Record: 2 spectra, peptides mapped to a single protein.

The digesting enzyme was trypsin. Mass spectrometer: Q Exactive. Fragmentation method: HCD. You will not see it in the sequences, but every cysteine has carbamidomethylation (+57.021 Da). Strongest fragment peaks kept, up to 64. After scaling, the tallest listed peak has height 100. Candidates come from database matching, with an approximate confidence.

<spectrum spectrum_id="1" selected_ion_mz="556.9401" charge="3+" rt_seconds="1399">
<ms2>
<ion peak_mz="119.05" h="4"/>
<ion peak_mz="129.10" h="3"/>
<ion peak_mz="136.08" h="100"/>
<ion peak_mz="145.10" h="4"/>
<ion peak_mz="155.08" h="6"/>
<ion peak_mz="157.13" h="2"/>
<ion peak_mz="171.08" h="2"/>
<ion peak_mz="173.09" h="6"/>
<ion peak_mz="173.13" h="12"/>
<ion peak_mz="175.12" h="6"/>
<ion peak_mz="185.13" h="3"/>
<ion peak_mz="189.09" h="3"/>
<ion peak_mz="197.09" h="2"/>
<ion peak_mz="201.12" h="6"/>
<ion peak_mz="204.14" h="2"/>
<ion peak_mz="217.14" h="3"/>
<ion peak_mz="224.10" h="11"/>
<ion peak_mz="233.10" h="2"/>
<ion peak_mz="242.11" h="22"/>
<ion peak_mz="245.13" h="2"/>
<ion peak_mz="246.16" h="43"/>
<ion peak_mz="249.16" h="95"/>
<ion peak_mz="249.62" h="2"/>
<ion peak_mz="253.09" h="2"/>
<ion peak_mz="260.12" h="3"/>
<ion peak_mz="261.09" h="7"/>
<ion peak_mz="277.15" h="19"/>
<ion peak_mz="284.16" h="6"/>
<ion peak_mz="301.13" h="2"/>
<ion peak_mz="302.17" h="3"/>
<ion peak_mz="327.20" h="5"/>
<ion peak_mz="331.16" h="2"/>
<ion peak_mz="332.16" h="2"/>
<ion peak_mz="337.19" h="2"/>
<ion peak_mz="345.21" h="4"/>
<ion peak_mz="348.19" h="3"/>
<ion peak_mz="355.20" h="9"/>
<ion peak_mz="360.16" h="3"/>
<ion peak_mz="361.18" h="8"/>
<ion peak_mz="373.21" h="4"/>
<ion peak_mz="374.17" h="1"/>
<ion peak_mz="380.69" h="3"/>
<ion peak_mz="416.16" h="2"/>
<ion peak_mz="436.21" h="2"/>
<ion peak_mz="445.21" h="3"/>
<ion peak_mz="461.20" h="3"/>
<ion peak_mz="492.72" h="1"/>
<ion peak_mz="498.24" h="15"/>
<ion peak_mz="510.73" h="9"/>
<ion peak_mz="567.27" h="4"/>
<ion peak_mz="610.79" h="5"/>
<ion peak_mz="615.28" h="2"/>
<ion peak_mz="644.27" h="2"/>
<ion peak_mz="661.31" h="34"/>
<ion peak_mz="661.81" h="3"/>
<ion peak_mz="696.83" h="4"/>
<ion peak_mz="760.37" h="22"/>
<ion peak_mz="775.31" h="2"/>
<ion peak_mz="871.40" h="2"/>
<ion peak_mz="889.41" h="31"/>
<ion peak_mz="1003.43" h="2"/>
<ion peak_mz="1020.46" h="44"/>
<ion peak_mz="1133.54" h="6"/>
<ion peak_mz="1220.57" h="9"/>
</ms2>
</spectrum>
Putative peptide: YIATSIMEVYHDAR (firm, 99%)
Fragment annotation:
  136.08 immonium Y
  145.10 int(AT-CO)
  155.08 int(AT-H2O)
  157.13 int(IA-CO)
  171.08 int(TS-H2O)
  173.09 int(AT)
  173.13 int(SI-CO)
  175.12 y1
  185.13 int(IA)
  189.09 int(TS)
  201.12 int(SI)
  217.14 int(IM-CO)
  233.10 int(ME-CO)
  242.11 int(ATS-H2O)
  245.13 int(IM)
  246.16 y2
  249.16 a2
  249.62 y4^2+
  253.09 int(HD)
  260.12 int(ATS)
  261.09 int(ME)
  277.15 b2
  284.16 int(TSI-H2O)
  301.13 int(YH)
  302.17 int(TSI)
  331.16 y5^2+
  332.16 int(SIM)
  348.19 b3
  360.16 int(MEV)
  361.18 y3
  373.21 int(IATS)
  374.17 int(IME)
  380.69 y6^2+
  416.16 int(YHD)
  436.21 y7-H2O^2+
  445.21 y7^2+
  461.20 int(SIME)
  498.24 y4
  510.73 y8^2+
  567.27 y9^2+
  610.79 y10^2+
  644.27 y5-NH3
  661.31 y5
  696.83 y12^2+
  760.37 y6
  871.40 y7-H2O
  889.41 y7
  1003.43 y8-NH3
  1020.46 y8
  1133.54 y9
  1220.57 y10

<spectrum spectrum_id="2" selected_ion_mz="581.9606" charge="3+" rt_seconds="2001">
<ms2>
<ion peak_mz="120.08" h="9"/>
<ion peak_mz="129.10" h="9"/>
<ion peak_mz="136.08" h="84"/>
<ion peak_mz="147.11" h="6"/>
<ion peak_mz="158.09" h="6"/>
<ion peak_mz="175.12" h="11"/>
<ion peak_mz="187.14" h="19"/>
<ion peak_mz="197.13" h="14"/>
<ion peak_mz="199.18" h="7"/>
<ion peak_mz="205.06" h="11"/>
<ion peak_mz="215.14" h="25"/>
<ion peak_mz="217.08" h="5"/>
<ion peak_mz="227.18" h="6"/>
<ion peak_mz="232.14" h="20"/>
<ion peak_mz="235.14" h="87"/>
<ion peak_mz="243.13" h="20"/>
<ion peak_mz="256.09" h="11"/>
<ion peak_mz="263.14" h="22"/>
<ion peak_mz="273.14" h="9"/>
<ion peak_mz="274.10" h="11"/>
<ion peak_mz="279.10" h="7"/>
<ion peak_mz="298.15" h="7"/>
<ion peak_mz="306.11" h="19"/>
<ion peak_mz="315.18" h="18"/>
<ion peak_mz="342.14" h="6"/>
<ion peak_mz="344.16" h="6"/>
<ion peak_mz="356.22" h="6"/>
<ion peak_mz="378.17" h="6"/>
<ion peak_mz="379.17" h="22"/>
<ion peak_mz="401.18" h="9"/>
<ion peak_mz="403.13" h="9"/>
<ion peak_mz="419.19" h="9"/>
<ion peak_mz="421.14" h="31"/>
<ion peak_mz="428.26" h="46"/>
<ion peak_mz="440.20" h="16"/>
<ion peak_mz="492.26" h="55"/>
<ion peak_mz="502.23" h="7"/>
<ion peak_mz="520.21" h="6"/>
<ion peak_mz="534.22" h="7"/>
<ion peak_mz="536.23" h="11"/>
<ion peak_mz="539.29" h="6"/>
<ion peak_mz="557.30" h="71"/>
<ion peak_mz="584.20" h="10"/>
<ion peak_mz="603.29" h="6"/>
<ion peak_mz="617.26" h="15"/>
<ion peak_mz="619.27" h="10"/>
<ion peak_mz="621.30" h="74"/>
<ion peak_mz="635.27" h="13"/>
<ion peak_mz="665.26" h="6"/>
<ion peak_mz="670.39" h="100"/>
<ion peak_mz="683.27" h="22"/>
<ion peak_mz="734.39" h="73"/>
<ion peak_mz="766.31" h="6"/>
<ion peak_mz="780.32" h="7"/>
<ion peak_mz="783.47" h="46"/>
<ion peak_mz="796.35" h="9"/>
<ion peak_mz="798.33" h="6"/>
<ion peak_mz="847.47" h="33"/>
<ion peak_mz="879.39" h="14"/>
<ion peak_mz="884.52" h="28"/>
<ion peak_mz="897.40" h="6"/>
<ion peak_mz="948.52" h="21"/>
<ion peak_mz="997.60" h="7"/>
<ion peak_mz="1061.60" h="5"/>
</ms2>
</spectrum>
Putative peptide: VYDTGM(ox)ITILEIM(ox)GR (firm, 99%)
Fragment annotation:
  136.08 immonium Y
  158.09 y1-NH3
  175.12 y1
  187.14 int(IT-CO)
  197.13 int(IT-H2O)
  199.18 int(IL-CO)
  205.06 int(GM(ox))
  215.14 int(IT)
  217.08 int(DT)
  227.18 int(IL)
  232.14 y2
  235.14 a2
  243.13 int(LE)
  256.09 int(DTG-H2O)
  263.14 b2
  274.10 int(DTG)
  279.10 int(YD)
  306.11 int(TGM(ox))
  315.18 y3-CH4SO
  356.22 int(ILE)
  378.17 b3
  379.17 y3
  419.19 int(TGM(ox)I)
  421.14 int(DTGM(ox))
  428.26 y4-CH4SO
  492.26 y4
  536.23 b5
  557.30 y5-CH4SO
  603.29 y5-H2O
  619.27 b6-CH4SO
  621.30 y5
  665.26 b6-H2O
  670.39 y6-CH4SO
  683.27 b6
  734.39 y6
  783.47 y7-CH4SO
  796.35 b7
  847.47 y7
  879.39 b8-H2O
  884.52 y8-CH4SO
  897.40 b8
  948.52 y8
  997.60 y9-CH4SO
  1061.60 y9

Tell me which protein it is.
Pyrophosphate--fructose 6-phosphate 1-phosphotransferase (pfp, A3DCA6, Acetivibrio thermocellus).

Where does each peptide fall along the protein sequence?
YIATSIMEVYHDAR (163-176), VYDTGMITILEIMGR (177-191).

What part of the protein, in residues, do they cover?
7% of the protein: 29 of 415 residues.